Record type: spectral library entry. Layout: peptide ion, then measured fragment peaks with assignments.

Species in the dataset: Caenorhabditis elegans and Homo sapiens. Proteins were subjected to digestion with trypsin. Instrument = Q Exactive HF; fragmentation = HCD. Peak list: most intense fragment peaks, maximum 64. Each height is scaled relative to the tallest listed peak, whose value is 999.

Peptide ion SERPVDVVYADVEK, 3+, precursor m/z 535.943
120.08 362
129.10 310 y1-H2O
130.09 165 y1-NH3
136.08 609 Imm-Y
141.07 40
141.10 336
147.11 306 y1
152.07 44
159.08 73 internal AD-CO
169.10 249
169.13 60
171.11 43
173.13 57
175.12 146
186.12 50
187.07 56 internal AD
187.11 119 internal VD-CO
189.09 45 a2
199.18 41
201.12 80 internal VE-CO
204.13 160
207.11 72 internal YA-CO
215.10 48 internal VD
219.15 59
229.12 49 internal VE
235.11 70 internal YA
235.14 59
240.13 58
258.14 194 y2-H2O
260.20 47
271.16 41
276.16 143 y2
280.17 50
286.14 67 internal ADV
299.06 76
317.22 81
342.67 57 b6 2+
350.13 248 internal YAD
373.18 90 b3
375.22 137 y3
378.21 49
421.21 67
442.25 66
449.20 56 internal VYAD
461.72 62
468.26 40 internal RPVD
490.25 130 y4
513.72 53
550.26 60
560.28 40 y10-NH3 2+
561.29 219 y5
566.26 45
684.33 999 b6
696.34 40
724.35 353 y6
734.35 56
753.39 42
755.41 41 a7
783.40 413 b7
823.43 63 y7
824.39 40
825.39 52
854.47 47 a8
882.47 95 b8
Match confidence: 0.99

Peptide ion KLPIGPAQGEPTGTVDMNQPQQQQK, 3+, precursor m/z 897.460
199.11 114 internal PT
201.12 79 internal TV
211.14 59 internal LP
226.12 103 internal QP
240.10 70
242.19 115 b2
257.13 75 internal QQ
257.16 59 y2-H2O
258.15 100 y2-NH3
275.17 86 y2
282.18 64
297.16 63 internal PAQ
302.70 79
312.05 84
337.15 67
339.17 111
354.18 225 internal QPQ
357.18 62 internal PTGT
378.70 141 y6 2+
385.22 68 y3-H2O
386.20 102 y3-NH3
403.23 81 y3
452.32 95 b4
482.24 126 internal QPQQ
483.22 78 internal PAQGE
499.26 57
513.28 59 y4-H2O
514.26 93 y4-NH3
531.29 140 y4
564.32 93 internal PIGPAQ
571.27 118 internal PTGTVD
610.29 101 internal PQQQQ
642.32 65 y5-NH3
659.34 91 y5
665.85 66 b14-NH3 2+
674.87 61
722.36 58
733.35 146
738.38 64
739.37 137 y6-NH3
740.35 70
750.38 207
751.37 79
756.40 999 y6
781.40 64
792.33 66
805.49 89 b8
866.42 59
867.43 146 y7-NH3
880.42 92
884.46 82 y7
903.43 74
944.40 64
991.56 423 b10
998.50 122 y8
1088.52 69
1189.66 66 b12
1202.61 82
1227.52 76
1228.54 82
1244.57 206 y10
1245.56 137
1320.62 67
1344.65 78
Match confidence: 0.99

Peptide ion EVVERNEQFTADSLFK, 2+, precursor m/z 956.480
136.08 107
147.11 606 y1
152.06 98
173.09 91 internal TA
175.12 76
183.11 71
201.12 266 a2
226.12 64
229.12 233 b2
260.20 63
274.10 74 internal ADS
276.17 143 y2-H2O
288.12 99 internal TAD
294.18 999 y2
298.14 83
302.70 64
310.18 65 b3-H2O
328.19 70 b3
369.19 84
407.27 144 y3
494.30 390 y4
520.20 85
521.26 86
564.22 461
592.21 243
607.79 98 b10-H2O 2+
609.32 118 y5
616.80 107 b10 2+
661.18 77
663.30 111
680.35 103 y6
691.29 103
692.31 62
709.83 96 b12 2+
710.34 101 b6-NH3
727.37 80 b6
728.85 65
732.35 83
744.34 100 b13-H2O 2+
753.35 66 b13 2+
781.41 83 y7
856.42 170 b7
918.41 71
919.41 147
938.45 65
947.47 274 precursor-H2O 2+
966.47 77 b8-H2O
984.47 248 b8
1103.54 73 a9
1122.52 127
1131.54 184 b9
1221.59 118
1232.58 123 b10
1275.63 74 a11
1303.62 104 b11
1418.66 488 b12
1487.68 160 b13-H2O
1505.70 220 b13
1506.67 120
1590.76 262 a14
1618.77 240 b14
1737.84 129 a15
1765.82 136 b15
1766.86 113
Match confidence: 0.99

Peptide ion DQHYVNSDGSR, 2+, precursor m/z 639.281
101.07 51 Imm-Q
110.07 999 Imm-H
112.09 54 Imm-R-NH3
129.10 322
130.09 194
131.08 71
133.06 228
136.08 290 Imm-Y
138.05 51
138.07 60
142.09 66
147.11 547
158.09 81 y1-NH3
159.08 64
173.13 48
175.12 394 y1
187.11 55
187.14 242
201.12 71
215.14 339
218.15 79
221.10 47
226.12 48
227.07 56 b2-NH3
244.09 68 b2
244.13 48
246.18 112
248.11 68
249.10 173
258.14 73
262.14 342
273.13 152 internal HY-CO
274.19 46
276.16 94
295.15 48
301.13 204 internal HY
319.17 633 y3
341.22 126
346.11 66
363.14 227 b3-H2O
364.13 93 b3-NH3
381.15 551 b3
412.16 52
425.20 468
439.22 98
450.23 45
489.73 85
493.23 59
508.73 46 y9-H2O 2+
516.22 76 a4
517.74 500 y9 2+
521.23 101 y5
524.28 66
544.22 141 b4
572.76 117 y10-H2O 2+
575.27 49
618.25 52 y6-NH3
621.31 51
622.36 50
635.27 297 y6
734.34 587 y7
897.41 706 y8
978.46 48
1034.47 184 y9
Match confidence: 0.99

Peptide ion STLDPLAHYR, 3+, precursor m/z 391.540
84.04 92
84.08 247
86.10 999 Imm-L/I
88.04 58 Imm-D
98.06 133
100.08 42
101.07 66
102.06 61
102.09 146
110.07 171 Imm-H
115.09 66
116.07 612
120.08 299
123.12 63
127.09 114
129.10 306
130.09 178
136.08 185 Imm-Y
141.10 53
143.08 280
143.12 51
147.11 303
149.02 494
155.08 94
157.13 73 internal LA-CO
158.09 54 y1-NH3
159.08 66
161.09 342 a2
167.03 93
169.13 59
171.08 60 b2-H2O
173.13 59
175.12 296 y1
183.11 88
183.15 346 internal PL-CO
185.09 97 internal DP-CO
185.13 52 internal LA
187.14 377 internal TL-CO
189.09 203 b2
197.13 118 internal TL-H2O
198.15 163
201.12 168 internal LD-CO
209.10 44 internal AH
211.14 149 internal PL
213.09 67 internal DP
215.14 85 internal TL
229.12 100 internal LD
238.12 58 y3 2+
244.17 123
258.14 48
273.64 58 y4 2+
282.14 107
288.20 39
326.17 78 internal LDP
330.19 68 y5 2+
338.18 111 y2
378.71 467 y6 2+
436.22 65 y7 2+
475.24 194 y3
546.28 540 y4
585.37 42
599.36 73
659.36 260 y5
756.42 281 y6
Match confidence: 0.99